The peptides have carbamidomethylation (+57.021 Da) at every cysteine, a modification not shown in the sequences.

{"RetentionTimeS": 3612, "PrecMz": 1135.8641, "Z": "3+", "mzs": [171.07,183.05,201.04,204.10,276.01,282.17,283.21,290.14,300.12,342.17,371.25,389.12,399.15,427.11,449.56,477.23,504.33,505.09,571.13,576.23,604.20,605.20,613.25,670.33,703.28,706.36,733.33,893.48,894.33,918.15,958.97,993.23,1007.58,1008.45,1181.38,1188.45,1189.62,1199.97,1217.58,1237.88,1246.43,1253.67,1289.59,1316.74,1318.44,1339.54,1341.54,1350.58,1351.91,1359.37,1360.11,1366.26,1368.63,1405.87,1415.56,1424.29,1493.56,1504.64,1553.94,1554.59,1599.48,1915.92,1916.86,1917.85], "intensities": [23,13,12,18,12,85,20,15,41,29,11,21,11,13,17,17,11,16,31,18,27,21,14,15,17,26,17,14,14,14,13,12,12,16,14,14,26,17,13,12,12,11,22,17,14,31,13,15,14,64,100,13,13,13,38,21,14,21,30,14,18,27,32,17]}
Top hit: VTVVCEPEDYVVVSTEMQSSESKDTSLETR as its M+1 isotope
Estimated confidence: about even
Runners-up: VTVVCEPEDYVVVSTEMQ[+0.9840]SSESKDTSLETR (about even)
Either deamidation, or the instrument picked a heavier isotope.
From protein: Bifunctional purine biosynthesis protein ATIC (ATIC, P31939)
Location: 142-171
Organism: Homo sapiens
Measured neutral mass: 3404.570 Da (M+1 peak)
Fragment annotation (top candidate):
183.05  b(2)-H2O
201.04  b(2)
276.01  y(2)
282.17  b(3)-H2O
300.12  b(3)
371.25  a(4)
399.15  b(4)
670.33  y(12) 2+ or b(6)-H2O
706.36  y(6)
1008.45  y(18) 2+
1188.45  y(21) 2+
1246.43  y(22) 2+
1339.54  y(12)
1341.54  b(24)-NH3 2+ or b(24)-H2O 2+
1359.37  y(24) 2+
1915.92  y(17)
1916.86  y(17) isotope

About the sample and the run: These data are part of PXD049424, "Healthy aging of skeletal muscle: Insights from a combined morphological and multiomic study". This sample is of Homo sapiens origin. Recorded for this sample: material: skeletal muscle biopsy; clinical group: healthy (no neuromuscular disorder); extract: whole tissue protein lysate, tryptic digest. Proteins were proteolysed with trypsin. Fragment spectra were generated by HCD and measured on Orbitrap Fusion Lumos. MS2 resolution: low (0.5 m/z tolerance).